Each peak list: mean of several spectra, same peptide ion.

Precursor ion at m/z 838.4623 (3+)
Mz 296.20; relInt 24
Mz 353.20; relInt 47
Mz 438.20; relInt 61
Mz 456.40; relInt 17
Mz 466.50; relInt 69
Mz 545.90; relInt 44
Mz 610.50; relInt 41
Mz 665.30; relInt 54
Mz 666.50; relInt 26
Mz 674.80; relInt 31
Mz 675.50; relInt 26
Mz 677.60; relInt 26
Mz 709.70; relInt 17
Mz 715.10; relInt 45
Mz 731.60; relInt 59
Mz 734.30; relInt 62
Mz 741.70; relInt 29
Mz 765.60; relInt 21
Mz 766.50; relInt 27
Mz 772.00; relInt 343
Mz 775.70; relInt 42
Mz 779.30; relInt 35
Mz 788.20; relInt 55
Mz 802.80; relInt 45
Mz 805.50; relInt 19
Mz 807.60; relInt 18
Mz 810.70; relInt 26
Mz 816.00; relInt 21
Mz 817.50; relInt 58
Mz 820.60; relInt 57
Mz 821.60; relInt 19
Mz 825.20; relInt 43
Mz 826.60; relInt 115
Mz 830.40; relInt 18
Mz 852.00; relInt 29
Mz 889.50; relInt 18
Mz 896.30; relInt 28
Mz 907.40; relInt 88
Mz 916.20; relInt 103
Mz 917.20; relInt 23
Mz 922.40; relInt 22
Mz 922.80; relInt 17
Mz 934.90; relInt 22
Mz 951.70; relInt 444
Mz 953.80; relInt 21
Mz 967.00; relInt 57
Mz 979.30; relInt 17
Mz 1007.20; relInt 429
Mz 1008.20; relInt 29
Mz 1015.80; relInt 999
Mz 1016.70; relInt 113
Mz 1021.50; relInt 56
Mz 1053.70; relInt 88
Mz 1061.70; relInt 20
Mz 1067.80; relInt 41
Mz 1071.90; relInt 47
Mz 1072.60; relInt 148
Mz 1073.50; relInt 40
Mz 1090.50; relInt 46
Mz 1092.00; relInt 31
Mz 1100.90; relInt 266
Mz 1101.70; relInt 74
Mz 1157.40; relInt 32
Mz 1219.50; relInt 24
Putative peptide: EALGIQAQQLLEEPVENLHLIR
Estimated confidence: 0.99
PTMs: none; Calculated monoisotopic mass: 2512.3649 Da; Explained intensity: 52%; Bonds covered: 11 of 21
Peak annotations:
296.20	b3-H2O
353.20	b4-H2O
674.80	y11^2
731.60	y12^2
765.60	y6
772.00	y20^3
788.20	y13^2
852.00	y14^2
907.40	y15-H2O^2 or y15-NH3^2
916.20	y15^2
951.70	y16^2
1015.80	y17^2
1090.50	y9
1100.90	y19^2
1157.40	y20^2

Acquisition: The biological material was derived from Schizosaccharomyces pombe. Acquired with CID fragmentation. MS2 resolution: low (0.5 m/z tolerance).